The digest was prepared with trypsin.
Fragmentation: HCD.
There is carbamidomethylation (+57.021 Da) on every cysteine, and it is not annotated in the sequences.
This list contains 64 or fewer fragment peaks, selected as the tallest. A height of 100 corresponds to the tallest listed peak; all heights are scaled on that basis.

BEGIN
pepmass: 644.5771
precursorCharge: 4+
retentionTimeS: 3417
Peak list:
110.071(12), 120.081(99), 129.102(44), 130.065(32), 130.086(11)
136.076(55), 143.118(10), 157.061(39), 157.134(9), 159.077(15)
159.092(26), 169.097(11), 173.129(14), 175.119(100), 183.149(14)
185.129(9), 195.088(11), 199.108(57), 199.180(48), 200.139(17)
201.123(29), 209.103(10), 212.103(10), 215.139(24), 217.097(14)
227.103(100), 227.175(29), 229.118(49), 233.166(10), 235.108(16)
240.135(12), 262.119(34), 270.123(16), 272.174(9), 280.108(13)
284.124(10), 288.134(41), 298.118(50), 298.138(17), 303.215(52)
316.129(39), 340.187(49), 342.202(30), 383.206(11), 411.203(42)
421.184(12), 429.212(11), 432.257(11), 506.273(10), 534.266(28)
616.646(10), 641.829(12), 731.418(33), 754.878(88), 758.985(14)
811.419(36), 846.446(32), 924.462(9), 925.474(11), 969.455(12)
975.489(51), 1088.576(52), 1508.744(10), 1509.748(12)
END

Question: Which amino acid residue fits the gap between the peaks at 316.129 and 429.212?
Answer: The match is leucine or isoleucine (L/I): gap 113.083, residue mass 113.084.

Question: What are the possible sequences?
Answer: EWLLDAPELPEGHLEDWLEKR
Match confidence: 99%

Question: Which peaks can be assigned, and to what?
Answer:
ion	m/z
y1	175.119
y12++	754.878
y2	303.215
y8	1088.576
y7	975.489
b2-H2O	298.118
int(PEL)	340.187
b3-H2O	411.203
a2	288.134
b2	316.129
y13++	811.419
y5	731.418
y6	846.446
int(LLD)	342.202
int(PEGHL)	534.266
imm W	159.092
int(APE)	298.138
imm H	110.071
int(PEGH)	421.184
y12 isotope	1509.748
y10++	641.829
y3	432.257
b3	429.212
y12	1508.744
y15+++	616.646
int(DAP)	284.124
y15++	924.462

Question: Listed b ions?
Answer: b2 and b3.

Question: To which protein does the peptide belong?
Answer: Zinc finger matrin-type protein 5 (ZMAT5, Q9UDW3, Homo sapiens), residues 97 to 117.

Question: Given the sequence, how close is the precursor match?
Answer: Against the calculated m/z of 644.5761, the error is +1.5 ppm.

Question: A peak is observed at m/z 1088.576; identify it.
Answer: The annotation at m/z 1088.576 is y8, which stands for the last 8 residues (LEDWLEKR), charge 1+.